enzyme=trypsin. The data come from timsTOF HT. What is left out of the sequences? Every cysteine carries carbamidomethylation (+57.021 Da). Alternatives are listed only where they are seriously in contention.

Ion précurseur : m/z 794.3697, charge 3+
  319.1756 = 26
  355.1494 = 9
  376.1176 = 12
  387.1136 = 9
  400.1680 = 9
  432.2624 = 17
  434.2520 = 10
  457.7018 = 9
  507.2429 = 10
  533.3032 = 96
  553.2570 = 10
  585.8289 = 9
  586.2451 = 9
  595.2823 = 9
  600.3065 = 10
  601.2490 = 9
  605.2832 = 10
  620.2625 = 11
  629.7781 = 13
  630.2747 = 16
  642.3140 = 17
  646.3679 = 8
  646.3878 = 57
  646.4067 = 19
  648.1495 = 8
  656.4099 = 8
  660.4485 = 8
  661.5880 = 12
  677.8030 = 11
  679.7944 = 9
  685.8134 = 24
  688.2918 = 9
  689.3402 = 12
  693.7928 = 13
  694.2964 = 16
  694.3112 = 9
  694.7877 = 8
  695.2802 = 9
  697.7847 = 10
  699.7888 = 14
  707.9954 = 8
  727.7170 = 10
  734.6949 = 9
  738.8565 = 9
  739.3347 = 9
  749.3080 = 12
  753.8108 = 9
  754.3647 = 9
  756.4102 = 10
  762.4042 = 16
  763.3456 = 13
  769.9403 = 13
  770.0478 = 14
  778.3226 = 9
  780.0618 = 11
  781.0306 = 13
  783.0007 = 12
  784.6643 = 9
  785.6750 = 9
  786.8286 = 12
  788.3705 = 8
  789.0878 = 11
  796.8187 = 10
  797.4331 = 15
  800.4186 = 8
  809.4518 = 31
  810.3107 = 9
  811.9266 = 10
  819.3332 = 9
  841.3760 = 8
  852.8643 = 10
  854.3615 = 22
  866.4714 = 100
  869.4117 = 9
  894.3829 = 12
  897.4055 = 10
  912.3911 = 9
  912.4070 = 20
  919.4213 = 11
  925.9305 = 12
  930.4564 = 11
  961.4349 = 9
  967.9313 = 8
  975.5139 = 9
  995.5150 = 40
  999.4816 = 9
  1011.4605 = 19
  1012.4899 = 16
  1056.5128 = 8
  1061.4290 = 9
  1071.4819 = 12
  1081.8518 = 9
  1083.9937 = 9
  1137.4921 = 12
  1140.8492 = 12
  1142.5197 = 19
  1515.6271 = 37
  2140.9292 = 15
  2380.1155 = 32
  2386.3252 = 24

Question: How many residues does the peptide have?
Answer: Number of residues: 21.

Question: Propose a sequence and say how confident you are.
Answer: WMHTGDLAVMDEEGYITISGR (confident)

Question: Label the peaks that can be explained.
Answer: 866.4714 = y(8), 533.3032 = y(5), 646.3878 = y(6), 995.5150 = y(9), 1515.6271 = b(13), 809.4518 = y(7), 319.1756 = y(3), 685.8134 = y(12)^2, 912.4070 = b(8), 1142.5197 = b(10), 1011.4605 = b(9), 432.2624 = y(4), 694.2964 = b(12)^2 13C, 693.7928 = b(12)^2, 749.3080 = b(13)-18^2, 786.8286 = b(14)^2, 376.1176 = int. MDE, 894.3829 = b(8)-18, 620.2625 = b(11)-18^2, 841.3760 = b(7), 788.3705 = prec-18^3